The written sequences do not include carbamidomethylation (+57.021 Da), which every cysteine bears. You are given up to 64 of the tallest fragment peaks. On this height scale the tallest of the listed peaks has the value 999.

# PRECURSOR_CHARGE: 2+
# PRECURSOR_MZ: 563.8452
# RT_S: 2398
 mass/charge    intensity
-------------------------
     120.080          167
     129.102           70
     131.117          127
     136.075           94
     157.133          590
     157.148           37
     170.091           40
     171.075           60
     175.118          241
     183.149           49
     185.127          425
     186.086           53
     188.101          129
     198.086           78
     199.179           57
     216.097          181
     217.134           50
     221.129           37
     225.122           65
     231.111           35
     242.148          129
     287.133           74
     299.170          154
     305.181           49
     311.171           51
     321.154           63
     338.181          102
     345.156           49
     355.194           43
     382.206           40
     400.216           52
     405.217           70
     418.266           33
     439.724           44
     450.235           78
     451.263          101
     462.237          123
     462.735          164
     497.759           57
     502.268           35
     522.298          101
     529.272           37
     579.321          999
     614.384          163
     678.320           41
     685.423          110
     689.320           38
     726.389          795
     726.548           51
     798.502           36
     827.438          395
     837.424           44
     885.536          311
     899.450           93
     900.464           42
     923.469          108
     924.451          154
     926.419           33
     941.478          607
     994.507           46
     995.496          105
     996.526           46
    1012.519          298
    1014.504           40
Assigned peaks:
* 305.181 = y3 +SAK
* 418.266 = y4 +L
* 614.384 = y6 +PV
* 685.423 = y7 +A
* 798.502 = y8 +L
* 885.536 = y9 +S
* 242.148 = b2 +LQ
* 129.102 = y1-H2O
* 225.122 = b2-NH3
* 311.171 = b3-H2O
Assignment: LQSLAPVLSAK [probable, 90%]
Elemental formula: C51H91N13O15; Calculated monoisotopic mass: 1125.6758 Da; Explained intensity: 12%; Cleavages seen: 6 of 10; Protein's organism: Caenorhabditis elegans; Precursor neutral mass: 1125.676 Da; Residues whose order the peaks leave open: L1-Q2, P6-V7, S9-K11

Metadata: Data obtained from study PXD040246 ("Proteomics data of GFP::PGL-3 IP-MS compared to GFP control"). Organism: Caenorhabditis elegans. Conditions of this sample: material: embryos; treatment: heat stress (26 °C); extract: GFP-Trap immunoprecipitation. The peptides come from proteins digested with trypsin. Mass spectrometer: Orbitrap Exploris 480. Fragmentation method: HCD.